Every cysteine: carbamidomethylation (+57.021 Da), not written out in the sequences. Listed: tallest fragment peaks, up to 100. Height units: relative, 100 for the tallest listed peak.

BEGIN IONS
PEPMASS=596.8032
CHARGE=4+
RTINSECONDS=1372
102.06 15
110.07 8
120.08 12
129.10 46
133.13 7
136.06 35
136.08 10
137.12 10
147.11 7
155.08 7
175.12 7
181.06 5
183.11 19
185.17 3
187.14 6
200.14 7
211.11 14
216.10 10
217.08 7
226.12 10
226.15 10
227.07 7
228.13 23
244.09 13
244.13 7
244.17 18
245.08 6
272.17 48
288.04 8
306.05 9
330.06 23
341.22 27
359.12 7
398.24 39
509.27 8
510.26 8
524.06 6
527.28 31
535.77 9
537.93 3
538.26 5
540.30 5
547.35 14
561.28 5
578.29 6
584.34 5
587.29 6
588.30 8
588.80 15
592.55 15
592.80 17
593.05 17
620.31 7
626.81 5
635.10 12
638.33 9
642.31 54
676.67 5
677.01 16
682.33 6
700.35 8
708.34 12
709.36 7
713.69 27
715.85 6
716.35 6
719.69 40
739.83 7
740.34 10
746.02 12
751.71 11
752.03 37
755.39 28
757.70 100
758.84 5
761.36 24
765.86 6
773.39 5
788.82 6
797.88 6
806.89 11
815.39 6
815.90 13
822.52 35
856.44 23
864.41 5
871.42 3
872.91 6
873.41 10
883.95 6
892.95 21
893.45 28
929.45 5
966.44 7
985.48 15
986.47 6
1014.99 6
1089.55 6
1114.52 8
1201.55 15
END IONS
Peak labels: 147.11: y1 +K; 244.17: y2 +P; 341.22: y3 +P; 398.24: y4 +G; 527.28: y5 +E; 642.31: y6 +D; 755.39: y7 +L; 856.44: y8 +T; 985.48: y9 +E; 1114.52: y10 +E; 1201.55: y11 +S; 715.85: y13^2 +TK; 892.95: y16^2 +PKE; 638.33: y17^3 +K; 676.67: y18^3 +D; 719.69: y19^3 +E; 757.70: y20^3 +N; 228.13: b2 +LN; 129.10: y1-H2O; 226.15: y2-H2O; 509.27: y5-H2O; 883.95: y16-H2O^2; 211.11: b2-NH3; 806.89: b14-NH3^2; 200.14: a2; 592.55: parent-NH3^4; 155.08: int GP; 216.10: int NE-CO; 217.08: int SE; 227.07: int ED-H2O; 244.09: int NE; 244.13: int DK; 245.08: int ED; 359.12: int NED; 584.34: int PKETK; 102.06: imm. E; 592.80: parent-NH3^4 isotope; 593.05: parent-NH3^4 2nd isotope; 716.35: y13^2 isotope; 893.45: y16^2 isotope
Proposed sequence: LNEDKPKETKSEETLDEGPPK (confidence 0.99)
Elemental formula: C101H166N26O40 | Calculated monoisotopic mass: 2383.1755 Da | Precursor error: +3.4 ppm | Share of listed intensity explained: 53% | Species: Homo sapiens

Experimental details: Origin (species): Homo sapiens. Sample details: extract: whole proteome; method: triplex SILAC (light/medium/heavy), basic reversed-phase fractionation, Q Exactive; silac mix: light DMSO, medium lenalidomide 1 uM, heavy lenalidomide 10 uM; fraction: 04. The protein sample was treated with trypsin for digestion. Ions fragmented via HCD.